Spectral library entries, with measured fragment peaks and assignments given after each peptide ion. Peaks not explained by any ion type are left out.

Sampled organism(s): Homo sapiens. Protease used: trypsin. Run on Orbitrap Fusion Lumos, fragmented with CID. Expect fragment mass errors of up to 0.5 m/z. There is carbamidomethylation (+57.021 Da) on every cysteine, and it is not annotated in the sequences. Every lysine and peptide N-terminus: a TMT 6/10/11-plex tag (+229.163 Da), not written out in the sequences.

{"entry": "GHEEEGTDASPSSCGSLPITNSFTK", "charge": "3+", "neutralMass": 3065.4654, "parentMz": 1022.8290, "moz": [376.32, 477.34, 568.80, 624.43, 711.44, 811.53, 825.51, 826.60, 837.66, 866.10, 900.70, 909.66, 913.36, 926.52, 927.59, 956.89, 965.90, 969.57, 1071.38, 1084.50, 1085.45, 1121.80, 1136.69, 1137.68, 1155.54, 1156.57, 1222.30, 1224.54, 1225.53, 1242.56, 1243.55, 1249.73, 1250.72, 1393.79, 1394.81, 1930.80], "intensity": [32, 63, 107, 63, 73, 39, 100, 40, 51, 85, 357, 278, 430, 217, 94, 410, 207, 35, 192, 86, 46, 70, 999, 637, 119, 69, 50, 76, 63, 285, 210, 72, 51, 50, 50, 63], "ion": ["y1+", "y2+", "y8++", "y3+", "y4+", "b5+", "y5+", "y5+ M+1", "b14++", "b15++", "b16-H2O++", "b16++", "y15++", "y6+", "y6+ M+1", "y16++ or b17-H2O++", "b17++", "b7+", "b19++", "b8+", "b8+ M+1", "b20++", "y8+", "y8+ M+1", "b9+", "b9+ M+1", "b22++", "b10-H2O+", "b10-H2O+ M+1", "b10+", "b10+ M+1", "y9+", "y9+ M+1", "y11+", "y11+ M+1", "b17+"]}
Estimated probability: 0.99

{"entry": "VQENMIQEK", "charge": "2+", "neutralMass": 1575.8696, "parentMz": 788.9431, "moz": [301.27, 329.23, 376.27, 457.32, 505.33, 558.32, 586.35, 633.41, 700.41, 701.30, 746.49, 747.35, 780.35, 803.45, 831.53, 877.53, 916.47, 944.55, 945.44, 974.54, 991.63, 1044.58, 1072.66, 1102.57, 1120.71, 1173.64, 1184.59, 1201.63, 1202.49, 1230.67, 1231.67, 1232.55, 1248.73, 1249.87], "intensity": [163, 334, 491, 240, 338, 151, 449, 572, 321, 48, 419, 47, 999, 115, 420, 230, 67, 541, 49, 66, 592, 55, 443, 80, 433, 45, 38, 626, 75, 95, 248, 36, 864, 39], "ion": ["a1+", "b1+", "y1+", "b2+", "y2+", "a3+", "b3+", "y3+", "b4+", "b4+ M+1", "y4+", "y4+ M+1", "prec-H2O++", "a5+", "b5+", "y5+", "a6+", "b6+", "b6+ M+1", "y6-NH3+", "y6+", "a7+", "b7+", "y7-H2O+", "y7+", "a8+", "b8-NH3+", "b8+", "b8+ M+1", "y8-H2O+", "y8-NH3+", "y8-NH3+ M+1", "y8+", "y8+ M+1"]}
Estimated probability: 0.99

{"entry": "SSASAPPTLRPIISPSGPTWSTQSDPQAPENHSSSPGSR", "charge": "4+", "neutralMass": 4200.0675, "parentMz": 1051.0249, "moz": [416.29, 503.28, 577.92, 590.33, 599.48, 633.38, 677.38, 725.90, 804.73, 814.42, 896.73, 925.22, 1015.20, 1117.31, 1154.59, 1155.57, 1211.42, 1225.61, 1226.67, 1275.48, 1318.96, 1376.51, 1450.75, 1451.69, 1524.54], "intensity": [32, 18, 53, 34, 32, 55, 63, 268, 87, 30, 34, 54, 24, 75, 196, 75, 39, 45, 27, 59, 44, 999, 79, 45, 100], "ion": ["y4+", "y5+", "y11++", "y6+", "b10++", "b5+", "y7+", "y14++", "b14++", "y8+", "b16++", "b17++", "b19-H2O++", "b20++", "y11+", "y11+ M+1", "b22++", "y12+", "y12+ M+1", "b23++", "b24++", "b25++", "y14+", "y14+ M+1", "b28++"]}
Estimated probability: 0.99

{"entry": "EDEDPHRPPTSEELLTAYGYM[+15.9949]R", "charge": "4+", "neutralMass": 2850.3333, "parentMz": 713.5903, "moz": [485.29, 542.24, 621.74, 659.41, 681.76, 687.45, 692.95, 705.31, 718.37, 776.38, 777.38, 875.19, 877.50, 988.36, 1074.29], "intensity": [69, 241, 605, 816, 147, 849, 999, 627, 181, 247, 130, 87, 169, 100, 74], "ion": ["y3+", "y4+", "b14+++", "b15+++", "y11++", "y5-H2O+", "b16+++", "y5+", "b4+", "y6+", "y6+ M+1", "b13++", "y7+", "b15++", "b17++"]}
Estimated probability: 0.99